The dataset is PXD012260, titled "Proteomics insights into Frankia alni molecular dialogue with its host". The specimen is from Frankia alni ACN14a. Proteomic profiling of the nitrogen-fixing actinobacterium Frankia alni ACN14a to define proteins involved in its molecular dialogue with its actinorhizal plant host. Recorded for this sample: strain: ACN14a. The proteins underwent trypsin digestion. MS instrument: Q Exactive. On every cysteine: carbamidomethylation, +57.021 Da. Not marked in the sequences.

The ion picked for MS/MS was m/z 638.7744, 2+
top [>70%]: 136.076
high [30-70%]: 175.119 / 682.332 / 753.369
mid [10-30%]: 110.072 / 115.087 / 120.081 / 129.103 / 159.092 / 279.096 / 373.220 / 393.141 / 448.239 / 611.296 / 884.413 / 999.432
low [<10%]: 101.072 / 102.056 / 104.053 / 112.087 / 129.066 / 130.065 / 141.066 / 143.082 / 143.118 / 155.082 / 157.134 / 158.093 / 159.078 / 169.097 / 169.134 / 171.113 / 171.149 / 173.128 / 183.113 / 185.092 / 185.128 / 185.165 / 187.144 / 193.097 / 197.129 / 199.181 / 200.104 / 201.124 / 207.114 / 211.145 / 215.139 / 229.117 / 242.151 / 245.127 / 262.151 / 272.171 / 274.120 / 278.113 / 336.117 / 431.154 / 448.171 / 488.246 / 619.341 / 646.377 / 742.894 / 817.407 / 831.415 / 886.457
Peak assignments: {"imm M": 104.053, "imm R-NH3": 112.087, "internal AA-CO": 115.087, "imm Y": 136.076, "internal AA": 143.082, "y1-NH3+": 158.093, "imm W": 159.092, "y1+": 175.119, "y2-NH3+": 245.127, "y2+": 262.151, "internal WS": 274.120, "b3+": 278.113, "internal YD": 279.096, "internal GYD": 336.117, "b4+": 393.141, "y4+": 611.296, "y5+": 682.332, "y6+": 753.369, "y7+": 884.413, "y8+": 999.432}
Sequence: GGYDMAAYWSR
Assignment confidence: 0.99
Alternative assignments: none
Elemental formula: C57H77N15O17S
Calculated mass: 1275.5343 Da
Mass error: -0.0 ppm
Explained intensity: 58%
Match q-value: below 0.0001
Residues whose order the peaks leave open: G1-Y3, Y8-W9